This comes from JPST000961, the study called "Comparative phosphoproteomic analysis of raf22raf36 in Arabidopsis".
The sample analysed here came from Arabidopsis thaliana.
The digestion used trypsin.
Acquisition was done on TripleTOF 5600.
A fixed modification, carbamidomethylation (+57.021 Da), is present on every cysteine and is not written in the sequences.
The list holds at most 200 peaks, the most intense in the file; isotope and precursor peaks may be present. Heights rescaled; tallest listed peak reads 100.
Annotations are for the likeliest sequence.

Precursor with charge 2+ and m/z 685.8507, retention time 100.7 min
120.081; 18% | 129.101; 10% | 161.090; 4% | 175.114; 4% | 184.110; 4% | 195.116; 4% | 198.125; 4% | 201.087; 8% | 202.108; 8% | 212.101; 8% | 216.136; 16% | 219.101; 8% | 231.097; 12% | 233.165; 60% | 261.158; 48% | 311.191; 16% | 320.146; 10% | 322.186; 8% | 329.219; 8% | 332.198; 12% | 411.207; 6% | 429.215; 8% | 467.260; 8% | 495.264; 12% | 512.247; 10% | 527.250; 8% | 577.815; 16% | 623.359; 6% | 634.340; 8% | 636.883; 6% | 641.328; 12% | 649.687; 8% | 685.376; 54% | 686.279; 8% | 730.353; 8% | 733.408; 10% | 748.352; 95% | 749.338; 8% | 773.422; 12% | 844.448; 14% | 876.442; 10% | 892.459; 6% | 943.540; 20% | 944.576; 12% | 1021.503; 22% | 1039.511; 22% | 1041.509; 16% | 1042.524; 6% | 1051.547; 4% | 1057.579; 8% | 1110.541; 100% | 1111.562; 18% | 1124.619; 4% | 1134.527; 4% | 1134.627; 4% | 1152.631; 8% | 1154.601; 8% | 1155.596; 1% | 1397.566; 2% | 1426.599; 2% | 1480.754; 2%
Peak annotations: 120.08 F immonium, 201.09 y2-18, 219.10 y2, 231.10 internal TE, 233.17 a2, 261.16 b2, 320.15 y3, 332.20 b3, 429.22 internal PPSF, 495.26 b4, 623.36 b5, 641.33 b11^2, 730.35 y7-18, 748.35 y7, 876.44 y8, 1021.50 y9-18, 1039.51 y9, 1051.55 b9, 1110.54 y10, 1124.62 a10, 1152.63 b10
Possible identities: {"FIAYKPPSFTEA": "firm, 99%"}
Formula: C67H95N13O18; Precursor error: -3.6 ppm; Intensity explained: 56%